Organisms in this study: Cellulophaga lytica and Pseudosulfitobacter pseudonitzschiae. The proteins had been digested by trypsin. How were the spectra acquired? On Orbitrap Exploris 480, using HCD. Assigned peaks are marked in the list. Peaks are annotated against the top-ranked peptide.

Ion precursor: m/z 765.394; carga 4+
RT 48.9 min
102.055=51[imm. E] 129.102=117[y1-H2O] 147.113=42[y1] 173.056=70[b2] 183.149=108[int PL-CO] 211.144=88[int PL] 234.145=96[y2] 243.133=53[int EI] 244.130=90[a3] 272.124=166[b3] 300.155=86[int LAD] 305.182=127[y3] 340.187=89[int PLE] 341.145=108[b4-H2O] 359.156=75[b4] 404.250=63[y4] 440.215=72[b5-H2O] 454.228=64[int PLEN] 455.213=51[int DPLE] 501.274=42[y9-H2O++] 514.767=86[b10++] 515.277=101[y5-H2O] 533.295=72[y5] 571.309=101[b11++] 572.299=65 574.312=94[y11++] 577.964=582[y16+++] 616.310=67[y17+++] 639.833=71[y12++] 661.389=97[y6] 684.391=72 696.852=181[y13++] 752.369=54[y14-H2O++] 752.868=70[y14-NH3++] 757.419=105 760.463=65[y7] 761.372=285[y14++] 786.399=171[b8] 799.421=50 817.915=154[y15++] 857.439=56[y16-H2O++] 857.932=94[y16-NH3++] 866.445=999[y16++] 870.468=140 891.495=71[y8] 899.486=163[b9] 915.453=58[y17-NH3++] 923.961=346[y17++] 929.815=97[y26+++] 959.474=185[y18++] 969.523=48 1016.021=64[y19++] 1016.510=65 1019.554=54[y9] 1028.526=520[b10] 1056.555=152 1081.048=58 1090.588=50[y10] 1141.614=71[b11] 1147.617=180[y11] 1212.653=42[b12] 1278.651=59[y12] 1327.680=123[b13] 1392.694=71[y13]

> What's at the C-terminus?
Lysine (K)

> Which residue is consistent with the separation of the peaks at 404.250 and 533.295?
Observed difference: 129.045. Matching residue: glutamate (E). Residue mass: 129.043.

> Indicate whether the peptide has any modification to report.
None to report.

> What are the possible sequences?
#1 DGVSVAKEIELADPLENMGAQMVKEVASK: 99%

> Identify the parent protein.
Chaperonin GroEL (groEL, F0RCC5, Cellulophaga lytica), residues 51 to 79.

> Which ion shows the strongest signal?
Peak m/z 866.445 -> y16++: the last 16 residues (PLENMGAQMVKEVASK), charge 2+.

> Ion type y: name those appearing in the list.
y1, y2, y3, y4, y5, y6, y7, y8, y9, y10, y11, y12, y13, y14, y15, y16, y17, y18, y19 and y26.